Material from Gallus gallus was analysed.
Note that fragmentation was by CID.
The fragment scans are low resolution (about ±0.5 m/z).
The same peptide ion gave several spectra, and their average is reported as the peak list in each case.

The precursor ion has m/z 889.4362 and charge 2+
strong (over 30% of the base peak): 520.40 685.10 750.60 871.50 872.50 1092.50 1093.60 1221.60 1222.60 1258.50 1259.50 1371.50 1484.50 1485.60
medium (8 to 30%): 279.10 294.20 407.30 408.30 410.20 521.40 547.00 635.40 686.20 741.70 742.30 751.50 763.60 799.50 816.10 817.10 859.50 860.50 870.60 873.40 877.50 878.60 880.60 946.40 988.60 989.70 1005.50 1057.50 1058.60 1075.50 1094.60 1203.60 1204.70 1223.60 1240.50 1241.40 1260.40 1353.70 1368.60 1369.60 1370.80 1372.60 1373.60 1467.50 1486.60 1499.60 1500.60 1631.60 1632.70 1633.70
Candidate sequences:
1. FMMFESQNKDLLFK (99%)
Formula: C82H124N18O22S2
Theoretical neutral mass: 1776.8579 Da
Intensity explained: 75%
Bond coverage: 13 of 13
Species: Gallus gallus
Residues the ladder does not order: none
Interpreted peaks:
750.60: y12^2+
1092.50: y9
1258.50: b10
1484.50: b12
1093.60: y9 13C
685.10: y11^2+
520.40: y4
1221.60: y10
1259.50: b10 13C
1485.60: b12 13C
1222.60: y10 13C
1371.50: b11
877.50: y7
1368.60: y11
294.20: y2
1631.60: b13
1372.60: b11 13C
635.40: y5
816.10: y13^2+
1075.50: y9-NH3
1632.70: b13 13C
1369.60: y11 13C
407.30: y3
1499.60: y12
521.40: y4 13C
1240.50: b10-H2O
880.60: p-H2O^2+
1203.60: y10-H2O
1467.50: b12-NH3
1500.60: y12 13C
279.10: b2
1005.50: y8
1204.70: y10-H2O 13C
878.60: y7 13C
763.60: y6
547.00: y9^2+
859.50: y7-H2O
410.20: b3